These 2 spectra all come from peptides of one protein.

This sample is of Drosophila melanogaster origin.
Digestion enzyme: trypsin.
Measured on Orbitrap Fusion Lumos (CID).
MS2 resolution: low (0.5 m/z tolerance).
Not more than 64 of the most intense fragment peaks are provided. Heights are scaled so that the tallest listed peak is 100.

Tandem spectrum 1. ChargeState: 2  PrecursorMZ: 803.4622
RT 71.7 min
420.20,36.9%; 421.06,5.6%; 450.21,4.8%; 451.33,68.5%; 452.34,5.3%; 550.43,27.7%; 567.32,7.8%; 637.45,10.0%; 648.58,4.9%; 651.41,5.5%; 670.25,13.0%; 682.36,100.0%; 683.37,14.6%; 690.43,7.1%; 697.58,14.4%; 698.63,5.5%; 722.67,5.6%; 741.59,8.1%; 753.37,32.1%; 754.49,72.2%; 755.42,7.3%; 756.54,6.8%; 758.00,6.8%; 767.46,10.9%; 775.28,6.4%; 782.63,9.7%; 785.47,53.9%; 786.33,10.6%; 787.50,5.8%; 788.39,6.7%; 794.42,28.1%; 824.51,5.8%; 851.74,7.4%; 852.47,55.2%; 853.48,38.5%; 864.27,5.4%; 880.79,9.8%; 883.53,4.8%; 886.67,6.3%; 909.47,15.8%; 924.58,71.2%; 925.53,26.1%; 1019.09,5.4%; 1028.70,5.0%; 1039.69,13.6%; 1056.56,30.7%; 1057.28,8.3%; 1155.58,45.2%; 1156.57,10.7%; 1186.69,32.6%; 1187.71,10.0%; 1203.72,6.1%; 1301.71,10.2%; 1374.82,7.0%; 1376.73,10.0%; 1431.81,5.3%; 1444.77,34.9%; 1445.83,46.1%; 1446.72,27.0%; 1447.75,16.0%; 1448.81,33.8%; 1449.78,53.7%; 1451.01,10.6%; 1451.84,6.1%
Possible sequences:
#1 (+304.21)-DFDAVGFVK(+304.21)	0.99
Peak annotations:
b1	420.20
b1 isotope	421.06
y1	451.33
y1 isotope	452.34
y2	550.43
b2	567.32
b3	682.36
b3 isotope	683.37
y3	697.58
y3 isotope	698.63
b4	753.37
y4	754.49
y4 isotope	755.42
precursor-H2O++	794.42
a5	824.51
b5	852.47
b6	909.47
y6	924.58
y6 isotope	925.53
y7	1039.69
b7	1056.56
b8	1155.58
b8 isotope	1156.57
y8	1186.69
y8 isotope	1187.71

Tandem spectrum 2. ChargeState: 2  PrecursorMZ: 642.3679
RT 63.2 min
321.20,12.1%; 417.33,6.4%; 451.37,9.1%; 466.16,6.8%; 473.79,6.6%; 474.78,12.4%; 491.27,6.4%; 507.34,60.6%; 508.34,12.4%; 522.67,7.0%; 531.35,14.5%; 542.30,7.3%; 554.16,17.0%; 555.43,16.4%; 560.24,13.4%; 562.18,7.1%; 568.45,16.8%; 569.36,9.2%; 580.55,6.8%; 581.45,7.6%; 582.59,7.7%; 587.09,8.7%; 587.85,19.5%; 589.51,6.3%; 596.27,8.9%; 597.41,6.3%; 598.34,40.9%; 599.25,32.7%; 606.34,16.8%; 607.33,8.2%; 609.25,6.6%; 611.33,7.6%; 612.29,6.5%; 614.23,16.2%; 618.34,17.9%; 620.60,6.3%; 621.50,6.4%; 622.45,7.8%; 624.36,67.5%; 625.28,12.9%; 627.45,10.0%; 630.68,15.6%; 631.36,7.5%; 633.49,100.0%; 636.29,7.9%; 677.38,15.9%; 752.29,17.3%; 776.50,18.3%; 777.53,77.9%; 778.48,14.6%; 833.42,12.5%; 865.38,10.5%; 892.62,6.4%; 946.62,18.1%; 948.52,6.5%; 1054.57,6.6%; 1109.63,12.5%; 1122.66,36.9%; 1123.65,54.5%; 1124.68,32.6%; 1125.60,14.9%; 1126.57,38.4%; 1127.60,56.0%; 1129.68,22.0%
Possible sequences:
#1 (+304.21)-SDGIVGLYR	0.99
Peak annotations:
y2-NH3	321.20
y3	451.37
y4-NH3	491.27
b2	507.34
y4	508.34
precursor-H2O++	633.49
b4	677.38
b5	776.50
y7	777.53
y7 isotope	778.48
b6	833.42
y8	892.62
b7	946.62
b8	1109.63

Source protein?
ADP,ATP carrier protein (sesB, Q26365).

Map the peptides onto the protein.
DFDAVGFVK (17-25), SDGIVGLYR (181-189).

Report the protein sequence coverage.
18 of 312 residues (6%).